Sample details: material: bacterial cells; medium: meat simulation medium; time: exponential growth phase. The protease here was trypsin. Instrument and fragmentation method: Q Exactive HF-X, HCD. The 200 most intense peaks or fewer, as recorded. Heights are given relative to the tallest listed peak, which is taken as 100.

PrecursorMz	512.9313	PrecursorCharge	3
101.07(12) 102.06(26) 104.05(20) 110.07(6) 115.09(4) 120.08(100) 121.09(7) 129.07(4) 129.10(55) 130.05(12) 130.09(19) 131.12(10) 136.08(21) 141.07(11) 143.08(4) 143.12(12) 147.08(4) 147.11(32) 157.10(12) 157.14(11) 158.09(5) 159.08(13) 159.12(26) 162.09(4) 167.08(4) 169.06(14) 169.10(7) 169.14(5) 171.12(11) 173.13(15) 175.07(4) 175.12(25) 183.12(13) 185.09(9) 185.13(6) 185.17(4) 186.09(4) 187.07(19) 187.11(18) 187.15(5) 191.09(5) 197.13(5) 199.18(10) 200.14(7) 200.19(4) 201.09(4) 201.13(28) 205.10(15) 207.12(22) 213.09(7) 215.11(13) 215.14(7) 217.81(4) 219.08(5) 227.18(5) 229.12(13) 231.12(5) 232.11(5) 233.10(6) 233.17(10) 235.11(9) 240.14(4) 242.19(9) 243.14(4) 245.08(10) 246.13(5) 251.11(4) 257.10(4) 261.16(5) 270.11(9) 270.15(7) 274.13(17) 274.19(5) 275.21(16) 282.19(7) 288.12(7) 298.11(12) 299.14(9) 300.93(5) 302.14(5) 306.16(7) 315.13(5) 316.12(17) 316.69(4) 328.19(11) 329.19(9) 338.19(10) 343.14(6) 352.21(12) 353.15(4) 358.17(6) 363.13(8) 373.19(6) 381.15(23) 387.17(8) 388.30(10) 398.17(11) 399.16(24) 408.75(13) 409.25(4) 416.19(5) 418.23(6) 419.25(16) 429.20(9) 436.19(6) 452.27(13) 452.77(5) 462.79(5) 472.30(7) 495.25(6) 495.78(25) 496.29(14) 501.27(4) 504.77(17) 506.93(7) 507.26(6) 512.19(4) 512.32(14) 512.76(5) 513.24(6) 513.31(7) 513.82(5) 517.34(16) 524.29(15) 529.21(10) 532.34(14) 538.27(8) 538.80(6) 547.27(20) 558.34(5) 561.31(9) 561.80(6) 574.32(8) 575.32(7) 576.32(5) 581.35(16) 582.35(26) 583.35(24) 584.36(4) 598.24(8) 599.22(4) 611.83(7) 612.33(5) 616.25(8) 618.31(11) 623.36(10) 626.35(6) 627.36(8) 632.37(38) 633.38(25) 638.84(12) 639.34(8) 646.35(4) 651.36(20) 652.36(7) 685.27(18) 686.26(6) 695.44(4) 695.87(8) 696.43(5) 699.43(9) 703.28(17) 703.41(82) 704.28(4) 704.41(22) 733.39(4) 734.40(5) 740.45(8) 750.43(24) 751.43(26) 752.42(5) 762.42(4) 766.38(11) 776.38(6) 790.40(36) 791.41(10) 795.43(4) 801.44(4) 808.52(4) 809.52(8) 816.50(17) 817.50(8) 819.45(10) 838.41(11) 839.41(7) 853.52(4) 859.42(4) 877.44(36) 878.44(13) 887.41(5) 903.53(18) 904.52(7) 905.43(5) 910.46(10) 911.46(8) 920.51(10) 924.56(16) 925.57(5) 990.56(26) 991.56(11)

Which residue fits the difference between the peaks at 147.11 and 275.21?
The separation is 128.10, consistent with lysine (K) at residue mass 128.09.

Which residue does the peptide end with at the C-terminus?
K, lysine.

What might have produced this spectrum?
QGETMSSLADELKK
Probability correct: 99%

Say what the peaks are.
147.11 is y1 +K; 275.21 is y2 +K; 388.30 is y3 +L; 517.34 is y4 +E; 632.37 is y5 +D; 316.69 is y5(2+); 703.41 is y6 +A; 352.21 is y6(2+); 816.50 is y7 +L; 408.75 is y7(2+); 903.53 is y8 +S; 452.27 is y8(2+); 990.56 is y9 +S; 495.78 is y9(2+); 561.31 is y10(2+) +M; 611.83 is y11(2+) +T; 186.09 is b2 +QG; 315.13 is b3 +E; 416.19 is b4 +T; 129.10 is y1-H2O; 130.09 is y1-NH3; 169.06 is b2-NH3; 298.11 is b3-NH3; 398.17 is b4-H2O; 399.16 is b4-NH3; 529.21 is b5-H2O; 616.25 is b6-H2O; 703.28 is b7-H2O; 887.41 is b9-H2O; 101.07 is a1; 158.09 is a2; 506.93 is p-H2O(3+); 270.11 is int. GET-H2O; 288.12 is int. GET; 316.12 is int. ADE; 358.17 is int. DEL; 429.20 is int. LADE; 102.06 is imm E; 104.05 is imm M; 409.25 is y7(2+) 13C; 452.77 is y8(2+) 13C; 496.29 is y9(2+) 13C; 507.26 is p-H2O(3+) 13C; 561.80 is y10(2+) 13C; 612.33 is y11(2+) 13C; 704.28 is b7-H2O 13C; 704.41 is y6 13C; 817.50 is y7 13C; 904.52 is y8 13C; 991.56 is y9 13C
Looks chimeric with: RFNEATGETLLMR (3+, m/z 513.27): 175.12 is y1; 306.16 is y2; 418.23 is b3; 419.25 is y3; 532.34 is y4; 547.27 is b4; 633.38 is y5; 776.38 is b7; 819.45 is y7; 905.43 is b8; 920.51 is y8